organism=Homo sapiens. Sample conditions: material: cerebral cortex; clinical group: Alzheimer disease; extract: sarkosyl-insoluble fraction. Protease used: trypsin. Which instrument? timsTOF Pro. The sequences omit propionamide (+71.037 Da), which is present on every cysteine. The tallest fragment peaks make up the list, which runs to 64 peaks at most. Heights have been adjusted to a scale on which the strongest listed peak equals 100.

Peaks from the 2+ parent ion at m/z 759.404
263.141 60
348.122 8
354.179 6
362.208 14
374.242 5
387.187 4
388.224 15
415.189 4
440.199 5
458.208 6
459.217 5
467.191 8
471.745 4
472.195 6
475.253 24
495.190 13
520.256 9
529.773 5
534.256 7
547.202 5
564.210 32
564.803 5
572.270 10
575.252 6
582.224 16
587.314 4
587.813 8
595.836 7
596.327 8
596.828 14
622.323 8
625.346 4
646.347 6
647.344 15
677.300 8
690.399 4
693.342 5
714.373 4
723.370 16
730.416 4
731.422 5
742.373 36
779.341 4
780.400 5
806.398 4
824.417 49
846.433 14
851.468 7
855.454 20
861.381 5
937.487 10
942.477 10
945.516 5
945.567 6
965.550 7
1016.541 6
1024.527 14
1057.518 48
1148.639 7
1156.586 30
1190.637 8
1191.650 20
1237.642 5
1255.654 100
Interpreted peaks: 263.141: y2 | 362.208: y3 | 572.270: b5 | 742.373: b7 | 855.454: b8 | 942.477: b9 | 471.745: b9^2 | 1057.518: b10 | 1156.586: b11 | 1255.654: b12 | 520.256: b10-18^2 | 1237.642: b12-18
Shortlist:
  KAQDEGLLSDVVPF: near certain, 99%
Share of listed intensity explained: 42%; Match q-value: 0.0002; Organism: Homo sapiens; Measured neutral mass: 1516.793 Da; Specificity: one end was not made by the enzyme; Order taken from the database: K1-E5, G6-L7, P13-F14